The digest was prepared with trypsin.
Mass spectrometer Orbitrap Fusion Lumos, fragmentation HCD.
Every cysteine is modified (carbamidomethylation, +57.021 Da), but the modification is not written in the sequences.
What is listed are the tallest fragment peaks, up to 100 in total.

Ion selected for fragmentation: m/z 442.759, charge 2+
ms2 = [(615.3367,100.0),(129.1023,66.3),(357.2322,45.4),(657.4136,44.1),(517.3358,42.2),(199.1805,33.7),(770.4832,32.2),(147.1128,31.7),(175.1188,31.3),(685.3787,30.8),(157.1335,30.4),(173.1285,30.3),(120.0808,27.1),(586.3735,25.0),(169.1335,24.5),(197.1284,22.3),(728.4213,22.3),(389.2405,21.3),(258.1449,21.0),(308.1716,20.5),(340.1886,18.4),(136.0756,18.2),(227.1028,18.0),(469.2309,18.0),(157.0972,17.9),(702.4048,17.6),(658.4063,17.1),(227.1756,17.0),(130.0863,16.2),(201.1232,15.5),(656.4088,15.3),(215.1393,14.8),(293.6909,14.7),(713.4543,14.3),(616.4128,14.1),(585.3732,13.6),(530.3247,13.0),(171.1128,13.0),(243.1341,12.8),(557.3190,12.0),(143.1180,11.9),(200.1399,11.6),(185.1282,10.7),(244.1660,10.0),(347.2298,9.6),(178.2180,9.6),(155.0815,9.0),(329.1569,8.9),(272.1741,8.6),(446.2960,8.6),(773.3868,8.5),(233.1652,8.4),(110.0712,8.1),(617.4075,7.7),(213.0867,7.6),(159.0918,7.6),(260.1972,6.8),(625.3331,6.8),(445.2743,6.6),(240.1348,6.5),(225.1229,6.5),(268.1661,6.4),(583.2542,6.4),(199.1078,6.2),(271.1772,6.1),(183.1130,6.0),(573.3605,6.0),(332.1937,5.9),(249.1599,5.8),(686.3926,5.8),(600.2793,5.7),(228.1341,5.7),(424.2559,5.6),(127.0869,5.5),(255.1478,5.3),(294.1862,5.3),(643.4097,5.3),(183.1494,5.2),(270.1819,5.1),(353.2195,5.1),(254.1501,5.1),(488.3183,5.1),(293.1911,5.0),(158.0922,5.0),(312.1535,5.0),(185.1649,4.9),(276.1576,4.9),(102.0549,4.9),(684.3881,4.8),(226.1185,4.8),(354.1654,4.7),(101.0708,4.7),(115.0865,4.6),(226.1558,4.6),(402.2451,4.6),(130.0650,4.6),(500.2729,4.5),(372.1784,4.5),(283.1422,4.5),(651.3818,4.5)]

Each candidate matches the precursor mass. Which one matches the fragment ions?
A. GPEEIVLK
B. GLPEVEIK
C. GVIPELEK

C
Matched b and y ion counts: 3 for A, 5 for B and 8 for C.

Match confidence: 95%
Fragment assignments:
- 102.0549: E immonium
- 129.1023: a2
- 130.0863: y1-NH3
- 147.1128: y1
- 157.0972: b2
- 258.1449: y2-H2O
- 270.1819: b3
- 276.1576: y2
- 308.1716: y5^2
- 340.1886: IPE internal
- 354.1654: ELE-H2O internal
- 372.1784: ELE internal
- 389.2405: y3
- 469.2309: PELE internal
- 500.2729: y4-H2O
- 615.3367: y5
- 728.4213: y6